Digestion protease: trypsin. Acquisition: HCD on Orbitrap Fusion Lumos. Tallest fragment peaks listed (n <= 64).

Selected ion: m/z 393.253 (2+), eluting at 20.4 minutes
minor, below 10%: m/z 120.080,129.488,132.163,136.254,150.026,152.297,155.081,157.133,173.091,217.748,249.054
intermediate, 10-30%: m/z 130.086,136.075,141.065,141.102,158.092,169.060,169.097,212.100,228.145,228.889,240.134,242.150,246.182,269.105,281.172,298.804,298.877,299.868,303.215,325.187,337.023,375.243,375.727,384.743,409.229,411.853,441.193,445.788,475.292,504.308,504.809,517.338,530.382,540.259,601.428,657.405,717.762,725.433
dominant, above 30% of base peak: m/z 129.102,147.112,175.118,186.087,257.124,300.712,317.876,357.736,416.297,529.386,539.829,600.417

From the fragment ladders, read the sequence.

Neutral mass 784.491 Da (precursor m/z 393.253, 2+).

Take water plus a proton (19.018) as the start and read the y series from the C-terminus:
y1 175.118: +156.100 = R
y2 303.215: +128.097 = K
y3 416.297: +113.082 = L/I
y4 529.386: +113.089 = L/I
y5 600.417: +71.031 = A
What remains between the final y ion and the whole peptide (MH+)? 185.08 = a gap (could be A + N, or G + Q, in either order)

b-ion series, N-terminus onward, starting at 1.007 (a proton):
b2 186.087: +185.080 = a gap (could be A + N, or G + Q, in either order)
b3 257.124: +71.037 = A

The steps fix {185.080}ALLKR, where a mass stands for residues that they leave open. Read L as L or I.

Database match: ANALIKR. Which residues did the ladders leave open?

AN accounts for the 185.080 gap (calc. 185.080).
Calculated mass 784.492 Da; observed 784.491 Da.

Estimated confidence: firm, 99%
Fragment matches: [(158.092, "a2"), (169.060, "b2-NH3"), (175.118, "y1"), (186.087, "b2"), (257.124, "b3"), (300.712, "y5²⁺"), (303.215, "y2"), (357.736, "y6²⁺"), (384.743, "prec-NH3²⁺"), (416.297, "y3"), (529.386, "y4"), (600.417, "y5")]